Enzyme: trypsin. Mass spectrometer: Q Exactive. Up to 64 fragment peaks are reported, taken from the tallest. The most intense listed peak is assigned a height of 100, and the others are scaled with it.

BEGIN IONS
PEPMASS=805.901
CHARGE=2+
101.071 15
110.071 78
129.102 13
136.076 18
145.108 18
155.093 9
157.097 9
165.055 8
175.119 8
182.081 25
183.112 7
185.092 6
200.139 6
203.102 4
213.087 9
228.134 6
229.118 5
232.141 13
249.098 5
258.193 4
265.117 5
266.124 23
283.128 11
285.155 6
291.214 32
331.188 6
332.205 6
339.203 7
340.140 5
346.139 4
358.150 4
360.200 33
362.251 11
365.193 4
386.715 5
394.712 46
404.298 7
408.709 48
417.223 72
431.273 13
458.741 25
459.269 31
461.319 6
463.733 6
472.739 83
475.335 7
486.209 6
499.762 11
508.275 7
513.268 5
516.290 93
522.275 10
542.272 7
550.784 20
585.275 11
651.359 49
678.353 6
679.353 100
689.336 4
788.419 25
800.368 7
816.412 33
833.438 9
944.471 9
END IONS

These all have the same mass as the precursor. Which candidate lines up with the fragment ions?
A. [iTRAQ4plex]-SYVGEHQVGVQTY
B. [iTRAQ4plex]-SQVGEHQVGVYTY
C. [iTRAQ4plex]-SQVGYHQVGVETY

Best fit: C
Looking at matched b and y ions, we get 3 for A, 6 for B and 13 for C.

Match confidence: 99%
What each peak is:
ion	m/z
imm Q	101.071
imm H	110.071
VG-CO internal	129.102
imm Y	136.076
tag ion	145.108
VG internal	157.097
y1	182.081
QV-CO internal	200.139
QV internal	228.134
VE internal	229.118
b1	232.141
y2-H2O	265.117
HQ internal	266.124
y2	283.128
QVG internal	285.155
a2	332.205
GYH internal	358.150
b2	360.200
HQV internal	365.193
b6^2	408.709
a3	431.273
b3	459.269
b7-H2O^2	463.733
b7^2	472.739
GYHQ internal	486.209
b8-H2O^2	513.268
b4	516.290
b8^2	522.275
b9-NH3^2	542.272
b9^2	550.784
a5	651.359
b5	679.353
a6	788.419
b6	816.412
b7	944.471